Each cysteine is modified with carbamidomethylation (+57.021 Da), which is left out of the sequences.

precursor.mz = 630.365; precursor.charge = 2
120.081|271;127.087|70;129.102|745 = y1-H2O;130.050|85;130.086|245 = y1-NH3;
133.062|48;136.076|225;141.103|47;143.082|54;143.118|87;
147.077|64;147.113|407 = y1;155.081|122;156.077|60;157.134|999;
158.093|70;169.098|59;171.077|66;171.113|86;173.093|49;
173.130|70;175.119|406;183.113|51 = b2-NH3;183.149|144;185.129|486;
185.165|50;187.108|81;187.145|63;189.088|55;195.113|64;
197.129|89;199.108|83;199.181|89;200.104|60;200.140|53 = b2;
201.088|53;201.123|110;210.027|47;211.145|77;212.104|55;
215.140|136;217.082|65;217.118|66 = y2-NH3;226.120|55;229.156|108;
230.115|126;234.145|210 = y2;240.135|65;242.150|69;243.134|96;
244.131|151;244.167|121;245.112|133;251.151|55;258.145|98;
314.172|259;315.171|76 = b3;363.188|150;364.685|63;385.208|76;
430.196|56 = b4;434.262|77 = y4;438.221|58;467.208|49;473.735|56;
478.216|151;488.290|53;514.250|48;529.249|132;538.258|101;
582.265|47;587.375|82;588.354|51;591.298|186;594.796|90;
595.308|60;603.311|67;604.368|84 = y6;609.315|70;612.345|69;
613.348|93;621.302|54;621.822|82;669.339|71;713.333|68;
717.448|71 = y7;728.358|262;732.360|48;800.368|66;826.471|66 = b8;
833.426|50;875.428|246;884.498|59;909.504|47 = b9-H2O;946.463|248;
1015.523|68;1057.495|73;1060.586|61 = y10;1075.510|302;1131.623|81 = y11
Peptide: KADDIIGITVSK (prob. 90%)
Chemical formula: C55H98N14O19
Calculated monoisotopic mass: 1258.7133 Da
Explained intensity: 20%
Cleavages seen: 9 of 11
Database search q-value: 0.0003
Observed mass: 1258.715 Da

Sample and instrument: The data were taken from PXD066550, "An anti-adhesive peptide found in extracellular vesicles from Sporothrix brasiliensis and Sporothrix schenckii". This sample is of Sporothrix sp. origin. The protein sample was treated with trypsin for digestion. Acquisition details: instrument Orbitrap Exploris 480, fragmentation HCD.